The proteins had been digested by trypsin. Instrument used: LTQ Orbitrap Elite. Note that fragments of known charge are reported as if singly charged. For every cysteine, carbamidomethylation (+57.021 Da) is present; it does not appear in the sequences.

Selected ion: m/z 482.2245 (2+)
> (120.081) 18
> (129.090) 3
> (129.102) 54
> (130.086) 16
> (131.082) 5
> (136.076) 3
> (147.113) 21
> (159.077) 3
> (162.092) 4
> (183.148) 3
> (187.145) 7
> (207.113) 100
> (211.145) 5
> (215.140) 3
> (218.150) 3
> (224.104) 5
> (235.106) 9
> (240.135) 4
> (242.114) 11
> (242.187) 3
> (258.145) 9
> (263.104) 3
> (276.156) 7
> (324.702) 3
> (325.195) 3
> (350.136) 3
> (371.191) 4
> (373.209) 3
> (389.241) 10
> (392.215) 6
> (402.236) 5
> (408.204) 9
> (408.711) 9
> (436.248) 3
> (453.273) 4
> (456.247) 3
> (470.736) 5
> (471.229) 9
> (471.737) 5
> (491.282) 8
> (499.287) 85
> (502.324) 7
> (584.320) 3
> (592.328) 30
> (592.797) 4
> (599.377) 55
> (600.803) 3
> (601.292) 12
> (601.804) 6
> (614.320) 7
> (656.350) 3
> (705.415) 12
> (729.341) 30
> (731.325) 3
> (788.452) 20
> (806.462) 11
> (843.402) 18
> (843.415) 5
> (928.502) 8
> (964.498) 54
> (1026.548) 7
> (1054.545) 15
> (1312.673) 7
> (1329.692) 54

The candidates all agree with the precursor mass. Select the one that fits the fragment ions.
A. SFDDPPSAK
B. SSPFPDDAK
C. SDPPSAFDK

A, namely SFDDPPSAK. Matches among the b and y ions: 8 for A, 2 for B and 1 for C.

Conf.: 0.99
Peak annotations: imm. F (120.081) | y1-H2O (129.102) | y1-NH3 (130.086) | y1 (147.113) | a2 (207.113) | y2 (218.150) | b2 (235.106) | b3 (350.136) | y4 (402.236) | y5 (499.287) | y6 (614.320) | y7 (729.341)